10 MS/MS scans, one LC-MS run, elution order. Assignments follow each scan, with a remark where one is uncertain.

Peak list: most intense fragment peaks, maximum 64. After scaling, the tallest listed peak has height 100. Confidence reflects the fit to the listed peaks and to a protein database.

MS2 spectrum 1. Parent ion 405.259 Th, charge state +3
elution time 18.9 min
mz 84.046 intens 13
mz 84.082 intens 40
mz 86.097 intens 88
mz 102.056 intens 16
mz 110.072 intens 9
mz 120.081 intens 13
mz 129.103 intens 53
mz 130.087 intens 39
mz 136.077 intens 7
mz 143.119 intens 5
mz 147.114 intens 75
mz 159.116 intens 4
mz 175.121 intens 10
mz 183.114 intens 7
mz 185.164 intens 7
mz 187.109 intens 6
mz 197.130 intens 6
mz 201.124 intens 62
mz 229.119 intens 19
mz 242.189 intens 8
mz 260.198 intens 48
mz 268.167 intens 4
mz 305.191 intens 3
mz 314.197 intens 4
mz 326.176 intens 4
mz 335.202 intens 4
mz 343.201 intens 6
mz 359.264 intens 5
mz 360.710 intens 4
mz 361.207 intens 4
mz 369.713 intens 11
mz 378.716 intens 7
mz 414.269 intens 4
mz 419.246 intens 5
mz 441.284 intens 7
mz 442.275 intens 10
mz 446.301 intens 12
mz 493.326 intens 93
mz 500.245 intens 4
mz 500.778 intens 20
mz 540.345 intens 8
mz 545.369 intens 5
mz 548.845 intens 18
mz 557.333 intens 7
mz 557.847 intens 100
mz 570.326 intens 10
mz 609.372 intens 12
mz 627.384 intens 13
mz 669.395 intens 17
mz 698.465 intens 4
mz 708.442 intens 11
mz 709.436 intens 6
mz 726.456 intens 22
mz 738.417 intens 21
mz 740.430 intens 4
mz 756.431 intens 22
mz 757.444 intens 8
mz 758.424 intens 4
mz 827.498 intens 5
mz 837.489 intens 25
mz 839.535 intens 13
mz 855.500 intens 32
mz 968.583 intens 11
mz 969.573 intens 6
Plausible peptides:
* VEGK[Dimethyl]VQVSVLK, probability 85%
Peak annotations: 147.114 = y1, 260.198 = y2, 359.264 = y3, 446.301 = y4, 545.369 = y5, 493.326 = y9²⁺, 557.847 = y10²⁺, 229.119 = b2, 669.395 = b6, 335.202 = b6²⁺, 855.500 = b8, 129.103 = y1-H2O, 130.087 = y1-NH3, 242.189 = y2-H2O, 548.845 = y10-H2O²⁺, 837.489 = b8-H2O, 419.246 = b8-H2O²⁺, 201.124 = a2, 827.498 = a8, 187.109 = internal-VS, 343.201 = internal-EGK[Dimethyl], 441.284 = internal-GK[Dimethyl]VQ, 84.046 = imm E-H2O, 84.082 = imm K-NH3, 86.097 = imm L/I, 102.056 = imm E

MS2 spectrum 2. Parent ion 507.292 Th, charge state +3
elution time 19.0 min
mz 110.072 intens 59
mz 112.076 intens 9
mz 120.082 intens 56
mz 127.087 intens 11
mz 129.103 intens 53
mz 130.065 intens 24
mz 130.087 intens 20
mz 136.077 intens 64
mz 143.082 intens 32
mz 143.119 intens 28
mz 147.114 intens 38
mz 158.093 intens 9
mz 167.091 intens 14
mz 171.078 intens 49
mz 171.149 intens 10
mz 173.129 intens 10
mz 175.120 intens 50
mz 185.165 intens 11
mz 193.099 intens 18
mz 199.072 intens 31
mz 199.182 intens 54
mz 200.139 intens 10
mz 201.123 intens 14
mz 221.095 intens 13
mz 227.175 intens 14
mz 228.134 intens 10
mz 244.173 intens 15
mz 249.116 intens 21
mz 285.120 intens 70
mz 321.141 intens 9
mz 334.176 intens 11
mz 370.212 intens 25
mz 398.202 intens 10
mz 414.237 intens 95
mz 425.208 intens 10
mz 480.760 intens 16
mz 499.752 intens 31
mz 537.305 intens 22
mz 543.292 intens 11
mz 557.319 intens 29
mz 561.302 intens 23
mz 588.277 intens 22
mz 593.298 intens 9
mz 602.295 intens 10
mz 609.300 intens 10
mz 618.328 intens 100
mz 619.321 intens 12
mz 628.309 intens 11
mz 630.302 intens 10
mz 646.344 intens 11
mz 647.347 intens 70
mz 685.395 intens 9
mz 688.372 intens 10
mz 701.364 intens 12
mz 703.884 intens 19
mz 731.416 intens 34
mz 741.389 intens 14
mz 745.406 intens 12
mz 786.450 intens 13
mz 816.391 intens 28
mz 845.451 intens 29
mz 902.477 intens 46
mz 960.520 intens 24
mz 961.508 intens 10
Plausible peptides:
* ILGYINTGK[Dimethyl]QEGAK, probability 30%
Peak annotations: 147.114 = y1, 745.406 = y7, 960.520 = y9, 480.760 = y9²⁺, 537.305 = y10²⁺, 647.347 = y12²⁺, 703.884 = y13²⁺, 227.175 = b2, 129.103 = y1-H2O, 130.087 = y1-NH3, 200.139 = y2-H2O, 201.123 = y2-NH3, 199.182 = a2, 334.176 = internal-LGY, 414.237 = internal-K[Dimethyl]QE, 136.077 = imm Y

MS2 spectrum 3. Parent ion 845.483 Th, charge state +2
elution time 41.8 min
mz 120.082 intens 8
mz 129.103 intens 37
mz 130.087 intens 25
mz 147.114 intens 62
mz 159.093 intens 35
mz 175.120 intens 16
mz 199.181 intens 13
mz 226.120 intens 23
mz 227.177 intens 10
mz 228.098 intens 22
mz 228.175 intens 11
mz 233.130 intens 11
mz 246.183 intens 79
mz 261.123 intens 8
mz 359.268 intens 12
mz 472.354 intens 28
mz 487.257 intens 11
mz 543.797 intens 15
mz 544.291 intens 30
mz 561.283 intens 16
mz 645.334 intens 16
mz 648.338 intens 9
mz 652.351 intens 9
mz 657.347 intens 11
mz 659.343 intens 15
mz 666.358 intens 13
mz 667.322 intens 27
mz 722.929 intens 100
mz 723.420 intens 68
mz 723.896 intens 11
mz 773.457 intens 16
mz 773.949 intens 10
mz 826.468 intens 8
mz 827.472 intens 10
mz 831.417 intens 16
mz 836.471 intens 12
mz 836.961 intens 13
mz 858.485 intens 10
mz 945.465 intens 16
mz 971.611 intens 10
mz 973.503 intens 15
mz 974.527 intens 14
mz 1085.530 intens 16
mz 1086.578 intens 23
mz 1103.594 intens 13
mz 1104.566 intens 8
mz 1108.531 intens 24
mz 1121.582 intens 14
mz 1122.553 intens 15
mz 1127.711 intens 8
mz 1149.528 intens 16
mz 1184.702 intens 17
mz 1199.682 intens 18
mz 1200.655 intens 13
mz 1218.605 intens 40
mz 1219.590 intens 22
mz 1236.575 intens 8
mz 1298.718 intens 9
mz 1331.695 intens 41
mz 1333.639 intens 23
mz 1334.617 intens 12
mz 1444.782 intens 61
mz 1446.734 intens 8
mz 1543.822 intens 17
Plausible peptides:
* GSTPYGGVK[Methyl]LEDLIVK, probability 80%
* GSTPYGGVKLE[Methyl]DLIVK, probability 5%
Peak annotations for the first candidate: 147.114 = y1, 246.183 = y2, 359.268 = y3, 472.354 = y4, 971.611 = y8, 1127.711 = y10, 722.929 = y13²⁺, 773.457 = y14²⁺, 974.527 = b10, 1103.594 = b11, 1218.605 = b12, 1331.695 = b13, 666.358 = b13²⁺, 1444.782 = b14, 1543.822 = b15, 129.103 = y1-H2O, 130.087 = y1-NH3, 228.175 = y2-H2O, 228.098 = b3-H2O, 657.347 = b13-H2O²⁺, 836.471 = p-H2O²⁺, 836.961 = p-NH3²⁺, 199.181 = internal-LI-CO, 227.177 = internal-LI, 233.130 = internal-PY-CO, 261.123 = internal-PY

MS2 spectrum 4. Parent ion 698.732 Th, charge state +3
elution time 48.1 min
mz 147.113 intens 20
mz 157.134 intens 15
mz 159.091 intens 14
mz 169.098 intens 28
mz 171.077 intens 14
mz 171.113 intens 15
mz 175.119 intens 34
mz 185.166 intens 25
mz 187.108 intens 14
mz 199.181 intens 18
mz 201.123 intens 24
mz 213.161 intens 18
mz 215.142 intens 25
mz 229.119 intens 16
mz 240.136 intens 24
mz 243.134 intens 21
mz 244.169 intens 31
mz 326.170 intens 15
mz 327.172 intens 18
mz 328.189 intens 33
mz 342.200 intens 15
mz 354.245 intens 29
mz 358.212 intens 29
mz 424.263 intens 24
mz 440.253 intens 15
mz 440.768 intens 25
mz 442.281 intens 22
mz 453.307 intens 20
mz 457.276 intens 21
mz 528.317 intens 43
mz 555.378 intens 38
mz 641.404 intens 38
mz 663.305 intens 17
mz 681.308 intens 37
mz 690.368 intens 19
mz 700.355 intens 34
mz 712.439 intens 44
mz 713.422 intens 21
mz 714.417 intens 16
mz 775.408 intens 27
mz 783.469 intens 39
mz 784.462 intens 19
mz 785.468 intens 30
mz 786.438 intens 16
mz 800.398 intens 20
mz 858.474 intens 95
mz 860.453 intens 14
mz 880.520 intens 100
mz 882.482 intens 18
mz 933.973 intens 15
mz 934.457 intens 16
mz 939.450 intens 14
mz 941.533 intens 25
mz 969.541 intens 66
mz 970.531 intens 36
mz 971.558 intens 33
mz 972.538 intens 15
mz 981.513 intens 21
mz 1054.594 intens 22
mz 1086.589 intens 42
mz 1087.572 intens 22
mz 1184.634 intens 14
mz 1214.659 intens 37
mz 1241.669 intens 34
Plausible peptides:
* K[Methyl]WLISTDLDQPAAIAVNPK, probability 85%
Peak annotations: 147.113 = y1, 244.169 = y2, 358.212 = y3, 457.276 = y4, 528.317 = y5, 641.404 = y6, 712.439 = y7, 783.469 = y8, 880.520 = y9, 440.768 = y9²⁺, 442.281 = b3, 858.474 = b7, 971.558 = b8, 1086.589 = b9, 1214.659 = b10, 440.253 = y4-NH3, 424.263 = b3-H2O, 775.408 = b14-NH3²⁺, 860.453 = b16-NH3²⁺, 169.098 = internal-PA, 171.113 = internal-AV, 201.123 = internal-IS, 229.119 = internal-DL, 240.136 = internal-PAA, 159.091 = imm W

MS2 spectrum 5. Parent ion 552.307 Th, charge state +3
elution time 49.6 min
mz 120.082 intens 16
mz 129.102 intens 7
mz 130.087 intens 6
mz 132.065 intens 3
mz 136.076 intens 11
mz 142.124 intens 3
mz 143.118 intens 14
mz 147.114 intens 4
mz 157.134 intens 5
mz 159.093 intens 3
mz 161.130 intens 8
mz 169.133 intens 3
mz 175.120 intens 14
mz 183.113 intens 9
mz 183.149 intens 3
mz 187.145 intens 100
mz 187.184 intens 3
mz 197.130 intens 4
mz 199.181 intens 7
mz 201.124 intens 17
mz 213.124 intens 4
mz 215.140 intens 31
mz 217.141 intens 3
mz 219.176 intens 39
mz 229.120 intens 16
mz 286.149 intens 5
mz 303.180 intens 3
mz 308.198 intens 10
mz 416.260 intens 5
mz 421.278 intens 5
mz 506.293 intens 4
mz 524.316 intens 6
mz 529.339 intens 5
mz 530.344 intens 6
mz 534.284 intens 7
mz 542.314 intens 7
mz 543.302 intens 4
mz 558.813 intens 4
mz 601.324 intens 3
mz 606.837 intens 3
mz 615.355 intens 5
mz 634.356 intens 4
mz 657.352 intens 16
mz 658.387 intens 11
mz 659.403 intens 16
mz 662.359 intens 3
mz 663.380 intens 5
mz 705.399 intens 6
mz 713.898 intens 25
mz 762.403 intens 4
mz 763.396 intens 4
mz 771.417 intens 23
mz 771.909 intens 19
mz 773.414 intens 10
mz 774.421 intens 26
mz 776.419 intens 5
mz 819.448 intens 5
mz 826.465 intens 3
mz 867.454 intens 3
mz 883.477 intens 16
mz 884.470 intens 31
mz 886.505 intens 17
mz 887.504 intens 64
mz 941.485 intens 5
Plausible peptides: unassigned

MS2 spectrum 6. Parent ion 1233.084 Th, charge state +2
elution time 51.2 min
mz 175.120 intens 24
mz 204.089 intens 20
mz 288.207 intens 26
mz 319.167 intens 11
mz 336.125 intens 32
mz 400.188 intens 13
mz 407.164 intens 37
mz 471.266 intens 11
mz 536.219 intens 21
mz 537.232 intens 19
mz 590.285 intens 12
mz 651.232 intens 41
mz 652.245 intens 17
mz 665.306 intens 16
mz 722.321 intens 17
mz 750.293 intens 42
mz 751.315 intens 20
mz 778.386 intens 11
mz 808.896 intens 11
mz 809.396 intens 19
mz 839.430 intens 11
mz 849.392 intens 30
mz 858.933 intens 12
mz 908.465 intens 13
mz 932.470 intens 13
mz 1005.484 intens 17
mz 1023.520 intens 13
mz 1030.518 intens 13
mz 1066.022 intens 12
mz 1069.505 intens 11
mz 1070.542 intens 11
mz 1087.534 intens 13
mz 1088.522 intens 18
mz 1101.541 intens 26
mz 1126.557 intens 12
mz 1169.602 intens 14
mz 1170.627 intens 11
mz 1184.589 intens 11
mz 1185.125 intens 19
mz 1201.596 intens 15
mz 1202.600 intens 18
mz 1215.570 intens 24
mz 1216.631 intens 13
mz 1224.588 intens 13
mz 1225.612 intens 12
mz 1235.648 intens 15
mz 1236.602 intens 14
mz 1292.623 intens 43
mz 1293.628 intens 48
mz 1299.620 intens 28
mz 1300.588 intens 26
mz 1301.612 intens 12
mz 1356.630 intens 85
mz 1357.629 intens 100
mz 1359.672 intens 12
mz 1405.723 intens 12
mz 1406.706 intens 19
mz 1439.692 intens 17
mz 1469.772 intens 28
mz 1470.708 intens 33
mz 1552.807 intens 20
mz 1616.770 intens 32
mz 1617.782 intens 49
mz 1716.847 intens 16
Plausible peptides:
* C[Trioxidation]LAAEDVVFIGPDTHAIQAM[Oxidation]GDK, probability 85%
Peak annotations: 319.167 = y3, 537.232 = y5, 665.306 = y6, 778.386 = y7, 1087.534 = y10, 1299.620 = y12, 1356.630 = y13, 1616.770 = y15, 808.896 = y15²⁺, 336.125 = b3, 407.164 = b4, 651.232 = b6, 750.293 = b7, 1069.505 = y10-H2O, 1405.723 = y14-CH4SO, 1224.588 = p-NH3²⁺, 809.396 = y15²⁺ 13C, 1357.629 = y13 13C, 1617.782 = y15 13C

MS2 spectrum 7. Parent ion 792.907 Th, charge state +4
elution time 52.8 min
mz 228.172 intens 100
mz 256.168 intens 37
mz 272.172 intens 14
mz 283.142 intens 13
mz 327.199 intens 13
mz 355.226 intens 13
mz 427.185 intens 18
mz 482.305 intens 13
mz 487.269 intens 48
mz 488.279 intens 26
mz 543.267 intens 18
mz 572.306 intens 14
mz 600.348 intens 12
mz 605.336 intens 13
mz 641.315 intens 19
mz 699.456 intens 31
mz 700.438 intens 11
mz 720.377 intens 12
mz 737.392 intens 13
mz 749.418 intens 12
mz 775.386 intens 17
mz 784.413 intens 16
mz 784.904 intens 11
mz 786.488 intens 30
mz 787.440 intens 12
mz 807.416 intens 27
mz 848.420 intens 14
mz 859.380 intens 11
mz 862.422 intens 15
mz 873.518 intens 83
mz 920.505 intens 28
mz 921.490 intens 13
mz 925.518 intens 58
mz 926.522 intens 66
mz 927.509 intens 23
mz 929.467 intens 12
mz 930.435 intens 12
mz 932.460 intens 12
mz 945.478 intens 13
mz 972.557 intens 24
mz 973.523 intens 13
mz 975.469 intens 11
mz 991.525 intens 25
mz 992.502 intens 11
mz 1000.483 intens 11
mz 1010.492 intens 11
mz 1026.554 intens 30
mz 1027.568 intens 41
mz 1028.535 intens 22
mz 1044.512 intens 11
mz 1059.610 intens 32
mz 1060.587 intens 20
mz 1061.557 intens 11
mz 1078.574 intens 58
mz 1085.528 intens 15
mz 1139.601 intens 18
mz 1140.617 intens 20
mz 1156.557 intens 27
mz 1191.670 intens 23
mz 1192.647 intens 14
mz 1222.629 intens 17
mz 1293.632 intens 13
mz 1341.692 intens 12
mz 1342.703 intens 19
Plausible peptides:
* K[Formyl]VADALTNAVAHVDDM[Oxidation]PNALSALSDLHAHK, probability 40%
Peak annotations: 720.377 = y6, 807.416 = y7, 920.505 = y8, 991.525 = y9, 1078.574 = y10, 1191.670 = y11, 737.392 = y14²⁺, 975.469 = y18²⁺, 256.168 = b2, 327.199 = b3, 848.420 = b16²⁺, 973.523 = y9-H2O, 487.269 = y9-H2O²⁺, 1061.557 = y10-NH3, 228.172 = a2, 283.142 = internal-PNA

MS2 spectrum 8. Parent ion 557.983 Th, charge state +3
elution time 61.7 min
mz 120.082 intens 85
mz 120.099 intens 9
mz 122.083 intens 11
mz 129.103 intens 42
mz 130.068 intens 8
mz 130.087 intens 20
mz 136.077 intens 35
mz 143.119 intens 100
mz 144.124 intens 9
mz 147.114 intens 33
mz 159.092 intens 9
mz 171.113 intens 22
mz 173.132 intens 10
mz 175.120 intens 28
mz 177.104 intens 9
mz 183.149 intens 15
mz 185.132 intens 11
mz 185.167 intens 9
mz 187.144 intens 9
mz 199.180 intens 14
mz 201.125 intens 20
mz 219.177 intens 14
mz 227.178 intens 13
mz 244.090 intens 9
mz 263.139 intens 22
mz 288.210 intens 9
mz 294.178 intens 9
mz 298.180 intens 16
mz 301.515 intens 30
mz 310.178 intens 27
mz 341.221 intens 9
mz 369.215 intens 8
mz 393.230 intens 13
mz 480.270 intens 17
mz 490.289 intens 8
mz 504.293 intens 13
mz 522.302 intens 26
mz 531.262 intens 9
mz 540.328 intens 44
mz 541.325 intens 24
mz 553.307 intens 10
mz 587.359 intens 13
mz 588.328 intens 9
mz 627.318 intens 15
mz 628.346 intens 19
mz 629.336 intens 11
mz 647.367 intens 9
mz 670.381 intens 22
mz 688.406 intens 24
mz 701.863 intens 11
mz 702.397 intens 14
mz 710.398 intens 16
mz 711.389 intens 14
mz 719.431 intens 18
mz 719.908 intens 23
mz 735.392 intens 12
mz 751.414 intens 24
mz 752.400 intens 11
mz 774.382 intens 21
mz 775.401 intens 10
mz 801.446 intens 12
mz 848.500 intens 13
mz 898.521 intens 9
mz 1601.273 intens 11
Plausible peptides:
* GLVDK[Dimethyl]FPLFM[Oxidation]AVYK, probability 85%
Peak annotations: 147.114 = y1, 310.178 = y2, 627.318 = y5, 774.382 = y6, 701.863 = y11²⁺, 751.414 = y12²⁺, 171.113 = b2, 541.325 = b5, 688.406 = b6, 393.230 = b7²⁺, 129.103 = y1-H2O, 130.087 = y1-NH3, 670.381 = b6-H2O, 143.119 = a2, 263.139 = internal-VY, 120.082 = imm F, 136.077 = imm Y, 144.124 = a2 13C

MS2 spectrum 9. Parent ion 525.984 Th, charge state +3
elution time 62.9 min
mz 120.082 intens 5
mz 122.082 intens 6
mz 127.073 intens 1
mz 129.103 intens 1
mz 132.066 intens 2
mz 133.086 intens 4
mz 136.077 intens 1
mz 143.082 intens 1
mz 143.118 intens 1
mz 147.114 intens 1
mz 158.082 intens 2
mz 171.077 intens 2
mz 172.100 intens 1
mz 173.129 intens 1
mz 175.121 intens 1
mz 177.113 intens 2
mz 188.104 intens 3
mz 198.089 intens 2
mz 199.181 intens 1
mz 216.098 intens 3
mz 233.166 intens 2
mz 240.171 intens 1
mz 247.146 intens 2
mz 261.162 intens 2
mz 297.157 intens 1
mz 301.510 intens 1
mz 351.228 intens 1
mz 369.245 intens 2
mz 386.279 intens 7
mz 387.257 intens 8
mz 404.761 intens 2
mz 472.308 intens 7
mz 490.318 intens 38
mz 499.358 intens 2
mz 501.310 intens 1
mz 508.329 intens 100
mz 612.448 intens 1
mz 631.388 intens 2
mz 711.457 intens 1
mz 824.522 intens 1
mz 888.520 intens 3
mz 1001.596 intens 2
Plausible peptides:
* NTVFLIEM[Oxidation]LLPK[Methyl]K, probability 40%
Peak annotations: 147.114 = y1, 386.279 = y3, 499.358 = y4, 612.448 = y5, 888.520 = y7, 1001.596 = y8, 501.310 = y8²⁺, 631.388 = y10²⁺, 216.098 = b2, 129.103 = y1-H2O, 369.245 = y3-NH3, 198.089 = b2-H2O, 297.157 = b3-H2O, 188.104 = a2, 120.082 = imm F

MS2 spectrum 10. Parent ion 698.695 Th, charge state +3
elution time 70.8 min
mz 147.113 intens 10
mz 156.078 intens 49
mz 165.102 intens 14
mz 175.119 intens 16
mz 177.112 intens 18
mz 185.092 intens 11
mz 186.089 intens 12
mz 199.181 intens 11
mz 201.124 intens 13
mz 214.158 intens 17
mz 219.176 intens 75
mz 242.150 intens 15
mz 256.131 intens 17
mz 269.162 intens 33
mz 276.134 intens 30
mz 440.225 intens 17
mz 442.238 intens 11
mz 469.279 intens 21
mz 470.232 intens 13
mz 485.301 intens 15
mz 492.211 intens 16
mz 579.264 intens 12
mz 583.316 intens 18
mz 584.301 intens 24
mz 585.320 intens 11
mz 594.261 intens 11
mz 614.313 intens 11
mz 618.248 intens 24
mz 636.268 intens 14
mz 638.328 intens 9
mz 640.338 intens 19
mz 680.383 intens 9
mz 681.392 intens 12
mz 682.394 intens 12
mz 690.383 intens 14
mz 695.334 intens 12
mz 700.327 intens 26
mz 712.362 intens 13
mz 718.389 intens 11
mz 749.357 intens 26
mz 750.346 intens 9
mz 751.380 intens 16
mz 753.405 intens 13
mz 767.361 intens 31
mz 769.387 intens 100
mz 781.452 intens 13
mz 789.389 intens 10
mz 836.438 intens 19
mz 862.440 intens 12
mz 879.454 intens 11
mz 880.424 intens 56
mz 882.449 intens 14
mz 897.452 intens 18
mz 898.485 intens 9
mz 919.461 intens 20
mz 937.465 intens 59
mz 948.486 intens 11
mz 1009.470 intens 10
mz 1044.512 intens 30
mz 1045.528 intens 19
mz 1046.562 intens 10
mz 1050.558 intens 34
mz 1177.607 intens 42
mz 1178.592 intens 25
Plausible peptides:
* EPAPDSGLLGLFQGQN[Deamidated]SLLH, probability 85%
* EPAPDSGLLGLFQGQ[Deamidated]NSLLH, probability 15%
Peak annotations for the first candidate: 156.078 = y1, 269.162 = y2, 469.279 = y4, 584.301 = y5, 712.362 = y6, 769.387 = y7, 897.452 = y8, 1044.512 = y9, 767.361 = b8, 937.465 = b10, 1050.558 = b11, 695.334 = y6-NH3, 751.380 = y7-H2O, 440.225 = y8-H2O²⁺, 492.211 = b5-H2O, 636.268 = b7-H2O, 749.357 = b8-H2O, 862.440 = b9-H2O, 919.461 = b10-H2O, 186.089 = internal-QG, 201.124 = internal-SL, 276.134 = internal-FQ

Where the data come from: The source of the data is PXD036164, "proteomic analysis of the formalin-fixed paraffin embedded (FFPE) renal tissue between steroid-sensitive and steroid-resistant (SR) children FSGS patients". Material from Homo sapiens was analysed. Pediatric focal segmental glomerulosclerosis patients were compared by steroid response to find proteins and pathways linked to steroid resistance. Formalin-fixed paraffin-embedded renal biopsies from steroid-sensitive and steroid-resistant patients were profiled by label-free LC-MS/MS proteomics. Experimental condition: material: kidney biopsy, formalin-fixed paraffin-embedded; clinical group: focal segmental glomerulosclerosis (children). The digesting enzyme was trypsin. Tandem mass spectra were obtained on Q Exactive HF by means of HCD fragmentation.